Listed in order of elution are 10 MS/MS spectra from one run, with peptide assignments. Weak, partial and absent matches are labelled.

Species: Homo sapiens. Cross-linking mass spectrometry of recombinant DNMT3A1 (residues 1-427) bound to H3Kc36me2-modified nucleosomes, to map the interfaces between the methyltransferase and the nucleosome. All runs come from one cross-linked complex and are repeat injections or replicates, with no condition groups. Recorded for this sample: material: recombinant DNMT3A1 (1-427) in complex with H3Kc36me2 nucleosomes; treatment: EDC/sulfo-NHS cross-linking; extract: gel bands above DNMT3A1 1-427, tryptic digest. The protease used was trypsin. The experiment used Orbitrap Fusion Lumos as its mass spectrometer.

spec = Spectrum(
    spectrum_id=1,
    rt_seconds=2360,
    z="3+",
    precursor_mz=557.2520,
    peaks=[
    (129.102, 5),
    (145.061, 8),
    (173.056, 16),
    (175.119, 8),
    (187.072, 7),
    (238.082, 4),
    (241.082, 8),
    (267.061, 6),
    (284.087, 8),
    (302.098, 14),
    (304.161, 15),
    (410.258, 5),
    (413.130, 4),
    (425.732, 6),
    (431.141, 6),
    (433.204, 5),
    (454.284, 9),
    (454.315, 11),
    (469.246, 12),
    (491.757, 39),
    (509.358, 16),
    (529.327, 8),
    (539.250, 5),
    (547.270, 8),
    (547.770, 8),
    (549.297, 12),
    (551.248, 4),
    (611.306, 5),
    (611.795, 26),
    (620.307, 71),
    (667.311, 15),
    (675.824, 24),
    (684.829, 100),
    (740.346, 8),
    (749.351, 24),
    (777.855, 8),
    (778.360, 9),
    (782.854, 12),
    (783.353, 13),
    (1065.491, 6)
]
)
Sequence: DGEEQEE(-18.01)PRGKEER
Estimated probability: 0.75
Not ruled out: other (0.25)
Fragment assignments: y1 +R (175.119); y2 +E (304.161); y3 +E (433.204); y8^2 (491.757); y10^2 +QE (620.307); y11^2 +E (684.829); y12^2 +E (749.351); y13^2 +G (777.855); b2 +DG (173.056); b3 +E (302.098); b4 +E (431.141); y9-H2O^2 (547.270); y9-NH3^2 (547.770); y10-H2O^2 (611.306); y10-NH3^2 (611.795); y11-H2O^2 (675.824); y12-H2O^2 (740.346); b3-H2O (284.087); b4-H2O (413.130); a2 (145.061); precursor-H2O^3 (551.248); int GE (187.072); int EE(-18.01) (241.082); y13^2 iso1 (778.360)

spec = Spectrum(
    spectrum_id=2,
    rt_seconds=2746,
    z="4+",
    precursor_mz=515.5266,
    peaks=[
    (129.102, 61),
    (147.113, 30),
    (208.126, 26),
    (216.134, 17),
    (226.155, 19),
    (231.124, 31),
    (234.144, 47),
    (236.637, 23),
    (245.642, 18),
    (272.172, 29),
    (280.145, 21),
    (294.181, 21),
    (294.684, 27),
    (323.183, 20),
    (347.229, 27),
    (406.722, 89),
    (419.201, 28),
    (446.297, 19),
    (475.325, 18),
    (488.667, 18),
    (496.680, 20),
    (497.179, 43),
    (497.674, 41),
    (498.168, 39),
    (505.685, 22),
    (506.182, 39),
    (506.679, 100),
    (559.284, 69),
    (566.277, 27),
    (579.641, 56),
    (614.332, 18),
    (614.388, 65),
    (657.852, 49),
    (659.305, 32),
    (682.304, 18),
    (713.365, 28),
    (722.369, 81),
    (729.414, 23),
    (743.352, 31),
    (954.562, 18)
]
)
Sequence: KH(+57.02)PPVESGDTPKDPAVISK
Estimated probability: 0.30
Not ruled out: K(+57.02)HPPVESGDTPKDPAVISK (0.25); (+57.02)-KHPPVESGDTPKDPAVISK (0.15); other (0.30)
Fragment assignments (best match): y1 +K (147.113); y2 +S (234.144); y3 +I (347.229); y4 +V (446.297); y6 +PA (614.388); y7 +D (729.414); y9 +PK (954.562); y12^2 +GDT (614.332); y13^2 +S (657.852); y14^2 +E (722.369); y17^3 +PPV (579.641); b2 +KH(+57.02) (323.183); y1-H2O (129.102); y2-H2O (216.134); y14-H2O^2 (713.365); int PPV (294.181)

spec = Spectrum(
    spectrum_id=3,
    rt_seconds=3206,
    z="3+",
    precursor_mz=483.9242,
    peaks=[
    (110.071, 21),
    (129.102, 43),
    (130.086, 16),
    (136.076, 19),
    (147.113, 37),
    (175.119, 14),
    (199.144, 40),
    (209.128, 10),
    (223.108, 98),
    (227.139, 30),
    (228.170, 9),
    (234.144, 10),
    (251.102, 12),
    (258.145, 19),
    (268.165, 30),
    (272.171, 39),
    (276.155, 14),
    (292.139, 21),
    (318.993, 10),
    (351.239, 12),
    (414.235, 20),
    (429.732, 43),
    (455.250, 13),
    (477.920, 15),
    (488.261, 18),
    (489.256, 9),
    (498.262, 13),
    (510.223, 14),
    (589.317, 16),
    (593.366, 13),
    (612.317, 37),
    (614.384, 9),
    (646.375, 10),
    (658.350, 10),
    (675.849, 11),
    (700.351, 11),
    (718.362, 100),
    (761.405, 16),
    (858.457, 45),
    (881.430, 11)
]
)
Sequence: (+26.02)-VTVEHPDKLEEK
Estimated probability: 0.75
Not ruled out: other (0.25)
Fragment assignments: y1 +K (147.113); y2 +E (276.155); y5 +KLE (646.375); y6 +D (761.405); y7 +P (858.457); y7^2 (429.732); y8^2 +H (498.262); y10^2 +VE (612.317); b2 +(+26.02)-VT (227.139); b4 +VE (455.250); y1-H2O (129.102); y1-NH3 (130.086); y2-H2O (258.145); y8-H2O^2 (489.256); b2-H2O (209.128); a2 (199.144); precursor-H2O^3 (477.920); imm. H (110.071)

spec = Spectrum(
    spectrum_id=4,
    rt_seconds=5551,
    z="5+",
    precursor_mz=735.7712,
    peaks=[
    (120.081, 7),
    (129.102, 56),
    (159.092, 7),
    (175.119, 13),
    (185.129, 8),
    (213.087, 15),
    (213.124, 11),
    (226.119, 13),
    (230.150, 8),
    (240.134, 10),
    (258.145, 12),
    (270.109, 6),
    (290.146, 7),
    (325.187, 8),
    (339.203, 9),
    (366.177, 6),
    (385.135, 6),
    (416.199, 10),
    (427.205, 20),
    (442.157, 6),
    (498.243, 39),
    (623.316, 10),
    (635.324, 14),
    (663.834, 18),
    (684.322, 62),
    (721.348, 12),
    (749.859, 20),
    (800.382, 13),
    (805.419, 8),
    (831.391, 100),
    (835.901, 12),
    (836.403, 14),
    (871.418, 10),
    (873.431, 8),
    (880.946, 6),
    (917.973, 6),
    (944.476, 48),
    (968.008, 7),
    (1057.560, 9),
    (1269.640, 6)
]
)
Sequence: (+57.02)-VTVEHPDKLEEKFPQVAATGDGPDIIFWAHDR
Estimated probability: 0.75
Not ruled out: other (0.25)
Fragment assignments: y1 +R (175.119); y2 +D (290.146); y3 +H (427.205); y4 +A (498.243); y5 +W (684.322); y6 +F (831.391); y6^2 (416.199); y7 +I (944.476); y8 +I (1057.560); y10 +PD (1269.640); y10^2 (635.324); y11^2 +G (663.834); y12^2 +D (721.348); y13^2 +G (749.859); y14^2 +T (800.382); y15^2 +A (835.901); y16^2 +A (871.418); b2 +(+57.02)-VT (258.145); b5 +VEH (623.316); b13^2 (805.419); b15^2 +PQ (917.973); b24^3 (873.431); b2-H2O (240.134); b3-H2O (339.203); a1 (129.102); a2 (230.150); int PD (213.087); int PQ (226.119); int DGP (270.109); int PQV (325.187); int VEH (366.177); int DGPD (385.135); imm. F (120.081); imm. W (159.092); y15^2 iso1 (836.403)

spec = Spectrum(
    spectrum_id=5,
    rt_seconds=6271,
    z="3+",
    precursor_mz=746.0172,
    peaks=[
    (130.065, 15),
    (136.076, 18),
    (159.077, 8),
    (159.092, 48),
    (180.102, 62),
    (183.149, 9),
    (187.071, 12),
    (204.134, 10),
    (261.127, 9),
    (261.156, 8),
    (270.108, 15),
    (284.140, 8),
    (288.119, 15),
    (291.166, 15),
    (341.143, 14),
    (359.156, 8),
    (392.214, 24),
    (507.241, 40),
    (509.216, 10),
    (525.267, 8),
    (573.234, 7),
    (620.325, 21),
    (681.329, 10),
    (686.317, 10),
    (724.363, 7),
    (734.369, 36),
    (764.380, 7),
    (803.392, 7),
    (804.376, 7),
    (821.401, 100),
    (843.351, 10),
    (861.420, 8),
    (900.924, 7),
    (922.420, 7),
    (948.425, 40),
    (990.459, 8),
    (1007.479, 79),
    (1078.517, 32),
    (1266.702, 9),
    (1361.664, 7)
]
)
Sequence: none found

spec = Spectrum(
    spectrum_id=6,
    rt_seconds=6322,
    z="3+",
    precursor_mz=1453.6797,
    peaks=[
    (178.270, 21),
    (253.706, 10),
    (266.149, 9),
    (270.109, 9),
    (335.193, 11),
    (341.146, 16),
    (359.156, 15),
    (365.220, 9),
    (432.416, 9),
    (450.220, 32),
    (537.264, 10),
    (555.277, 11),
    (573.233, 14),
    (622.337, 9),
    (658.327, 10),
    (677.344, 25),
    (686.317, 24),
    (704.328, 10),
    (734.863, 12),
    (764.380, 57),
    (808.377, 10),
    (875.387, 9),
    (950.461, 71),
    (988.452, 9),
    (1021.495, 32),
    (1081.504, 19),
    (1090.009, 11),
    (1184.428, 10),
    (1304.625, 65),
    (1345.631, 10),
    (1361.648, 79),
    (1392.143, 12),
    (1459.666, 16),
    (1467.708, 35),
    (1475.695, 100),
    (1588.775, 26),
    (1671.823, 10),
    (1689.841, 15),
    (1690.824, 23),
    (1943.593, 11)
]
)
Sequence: NKHM(+15.99)NADTDYSIAEAAFNK(+42.01)GETAMTINGPWAWSNIDTSK picked at isotope +1
Estimated probability: 0.50
Not ruled out: NK(+42.01)HM(+15.99)NADTDYSIAEAAFNKGETAMTINGPWAWSNIDTSK picked at isotope +1 (0.20); (+42.01)-NKHM(+15.99)NADTDYSIAEAAFNKGETAMTINGPWAWSNIDTSK picked at isotope +1 (0.10); other (0.20)
Fragment assignments (best match): y3 +TSK (335.193); y4 +D (450.220); y6 +NI (677.344); y7 +S (764.380); y8 +W (950.461); y9 +A (1021.495); y11 +PW (1304.625); y12 +G (1361.648); y13 +N (1475.695); y14 +I (1588.775); y15 +T (1689.841); y20^2 (1090.009); y15-H2O (1671.823); int GETA (359.156)

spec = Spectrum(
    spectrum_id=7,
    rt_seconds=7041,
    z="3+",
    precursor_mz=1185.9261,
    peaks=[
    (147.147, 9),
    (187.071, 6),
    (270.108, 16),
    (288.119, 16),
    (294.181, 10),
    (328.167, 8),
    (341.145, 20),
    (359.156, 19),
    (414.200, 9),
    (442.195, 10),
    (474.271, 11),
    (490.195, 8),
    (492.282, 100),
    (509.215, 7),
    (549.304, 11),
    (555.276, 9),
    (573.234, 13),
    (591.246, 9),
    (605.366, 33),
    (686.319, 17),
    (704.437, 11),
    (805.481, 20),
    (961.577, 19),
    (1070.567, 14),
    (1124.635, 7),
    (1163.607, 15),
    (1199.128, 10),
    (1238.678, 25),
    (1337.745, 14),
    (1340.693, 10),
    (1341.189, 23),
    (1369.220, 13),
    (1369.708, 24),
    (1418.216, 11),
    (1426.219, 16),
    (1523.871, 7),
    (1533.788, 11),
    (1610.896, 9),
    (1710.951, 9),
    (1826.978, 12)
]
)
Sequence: GETAMTINGPWAWSNIDTSK(+58.01)VNYGVTVLPTFK
Estimated probability: 0.75
Not ruled out: other (0.25)
Fragment assignments: y2 +FK (294.181); y4 +PT (492.282); y5 +L (605.366); y6 +V (704.437); y7 +T (805.481); y9 +GV (961.577); y10 +Y (1124.635); y11 +N (1238.678); y12 +V (1337.745); y13 +K(+58.01) (1523.871); y14 +S (1610.896); y16 +DT (1826.978); y23^2 (1341.189); y24^2 +G (1369.708); y27^2 +TIN (1533.788); b2 +GE (187.071); b3 +T (288.119); b4 +A (359.156); b5 +M (490.195); b6 +T (591.246); y4-H2O (474.271); y25-NH3^2 (1418.216); b3-H2O (270.108); b4-H2O (341.145); b6-H2O (573.234); b7-H2O (686.319)

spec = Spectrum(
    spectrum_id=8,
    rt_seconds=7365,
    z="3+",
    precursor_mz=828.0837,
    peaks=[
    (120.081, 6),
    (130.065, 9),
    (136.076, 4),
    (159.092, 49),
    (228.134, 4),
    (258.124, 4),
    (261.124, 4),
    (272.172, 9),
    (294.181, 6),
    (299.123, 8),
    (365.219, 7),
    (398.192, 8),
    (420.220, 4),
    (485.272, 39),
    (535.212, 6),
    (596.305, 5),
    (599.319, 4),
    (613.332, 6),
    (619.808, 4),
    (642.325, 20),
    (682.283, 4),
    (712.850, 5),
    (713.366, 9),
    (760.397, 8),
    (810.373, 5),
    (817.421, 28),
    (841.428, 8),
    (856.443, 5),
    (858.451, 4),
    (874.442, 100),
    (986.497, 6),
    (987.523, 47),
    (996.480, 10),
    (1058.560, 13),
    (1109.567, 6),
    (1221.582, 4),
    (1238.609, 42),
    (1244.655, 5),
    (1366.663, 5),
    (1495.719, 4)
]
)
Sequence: AVEVQN(-17.03)KPM(+15.99)IEWALGGFQPSGPK
Estimated probability: 0.25
Not ruled out: AVEVQ(-17.03)NKPM(+15.99)IEWALGGFQPSGPK (0.15); other (0.60)
Fragment assignments (best match): y5 (485.272); y6 +Q (613.332); y7 +F (760.397); y8 +G (817.421); y9 +G (874.442); y10 +L (987.523); y11 +A (1058.560); y12 +W (1244.655); b9 (996.480); b10 +I (1109.567); b11 +E (1238.609); b11^2 (619.808); b12^2 +W (712.850); b13 +A (1495.719); y6-NH3 (596.305); b11-NH3 (1221.582); int VQ (228.134); int WA (258.124); imm. F (120.081); imm. W (159.092)

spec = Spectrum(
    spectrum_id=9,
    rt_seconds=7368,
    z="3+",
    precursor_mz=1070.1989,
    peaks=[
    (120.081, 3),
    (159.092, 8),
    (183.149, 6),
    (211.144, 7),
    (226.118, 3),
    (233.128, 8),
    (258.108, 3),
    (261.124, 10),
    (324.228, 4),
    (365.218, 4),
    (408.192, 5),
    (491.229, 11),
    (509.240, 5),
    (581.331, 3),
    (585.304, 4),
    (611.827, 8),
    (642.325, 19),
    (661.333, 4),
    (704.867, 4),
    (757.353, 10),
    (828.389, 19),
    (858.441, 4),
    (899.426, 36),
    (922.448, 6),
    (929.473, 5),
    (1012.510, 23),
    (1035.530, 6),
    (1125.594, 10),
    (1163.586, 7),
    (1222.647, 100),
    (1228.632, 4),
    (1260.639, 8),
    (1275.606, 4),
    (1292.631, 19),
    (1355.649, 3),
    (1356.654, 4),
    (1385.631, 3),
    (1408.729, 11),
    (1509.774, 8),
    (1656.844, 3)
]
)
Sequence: GK(+57.02)SALM(+15.99)FNLQEPYFTWPLIAADGGYAFK
Estimated probability: 0.40
Not ruled out: (+57.02)-GKSALM(+15.99)FNLQEPYFTWPLIAADGGYAFK (0.30); other (0.30)
Fragment assignments (best match): y3 +AFK (365.218); y5 +GY (585.304); y6 +G (642.325); y7 +D (757.353); y8 +A (828.389); y9 +A (899.426); y10 +I (1012.510); y11 +L (1125.594); y12 +P (1222.647); y12^2 (611.827); y13 +W (1408.729); y13^2 (704.867); y14 +T (1509.774); y15 +F (1656.844); b6 (661.333); b8 +FN (922.448); b9 +L (1035.530); b10 +Q (1163.586); b11 +E (1292.631); b2-NH3 (226.118); b8-CH4SO (858.441); b11-CH4SO (1228.632); b11-NH3 (1275.606); int PL-CO (183.149); int PL (211.144); int PY-CO (233.128); int QE (258.108); int PY (261.124); int PLI (324.228); int LM(+15.99)F (408.192); int PYFT (509.240); int PLIAAD (581.331); imm. F (120.081); imm. W (159.092)

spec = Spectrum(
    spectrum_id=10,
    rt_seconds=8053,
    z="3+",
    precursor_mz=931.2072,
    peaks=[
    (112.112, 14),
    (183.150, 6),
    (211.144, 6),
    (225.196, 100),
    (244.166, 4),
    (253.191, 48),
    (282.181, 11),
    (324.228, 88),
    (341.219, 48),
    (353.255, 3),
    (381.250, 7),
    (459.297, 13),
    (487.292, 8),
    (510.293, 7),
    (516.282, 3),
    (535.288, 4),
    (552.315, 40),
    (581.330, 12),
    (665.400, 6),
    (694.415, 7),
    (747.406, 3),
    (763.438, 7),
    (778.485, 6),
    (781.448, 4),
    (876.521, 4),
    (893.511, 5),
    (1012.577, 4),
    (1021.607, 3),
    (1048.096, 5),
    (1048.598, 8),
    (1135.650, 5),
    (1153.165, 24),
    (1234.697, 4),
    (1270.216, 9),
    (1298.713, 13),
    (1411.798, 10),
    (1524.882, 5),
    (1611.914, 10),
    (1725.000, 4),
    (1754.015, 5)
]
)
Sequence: (+26.02)-LIAYPIAVEALSLIYNKDLLPNPPK
Estimated probability: 0.85
Not ruled out: other (0.15)
Fragment assignments: y2 +PK (244.166); y3 +P (341.219); y5 +PN (552.315); y6 +L (665.400); y7 +L (778.485); y8 +D (893.511); y9 +K (1021.607); y10 +N (1135.650); y11 +Y (1298.713); y12 +I (1411.798); y13 +L (1524.882); y14 +S (1611.914); y15 +L (1725.000); y18^2 +VEA (1012.577); y19^2 +A (1048.096); y21^2 +PI (1153.165); y22^2 +Y (1234.697); y23^2 +A (1270.216); b2 +(+26.02)-LI (253.191); b3 +A (324.228); b4 +Y (487.292); y5-NH3 (535.288); a1 (112.112); a2 (225.196); a4 (459.297); int PI-CO (183.150); int PI (211.144); int PIA (282.181); int PIAV (381.250); int PIAVE (510.293); int PIAVEA (581.330); y19^2 iso1 (1048.598)